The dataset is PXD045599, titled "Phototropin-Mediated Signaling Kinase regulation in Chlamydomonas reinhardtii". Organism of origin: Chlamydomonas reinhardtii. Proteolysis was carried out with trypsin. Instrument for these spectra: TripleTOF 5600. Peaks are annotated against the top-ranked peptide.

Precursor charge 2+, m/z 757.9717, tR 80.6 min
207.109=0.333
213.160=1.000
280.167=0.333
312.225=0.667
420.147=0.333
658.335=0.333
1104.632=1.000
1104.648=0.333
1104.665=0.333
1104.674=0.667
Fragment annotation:
- b2, 213.160
- b3, 312.225
- y10, 1104.632
Peptide candidates: {"LVVVPTVTVLTVM(+15.99)K": "60%"}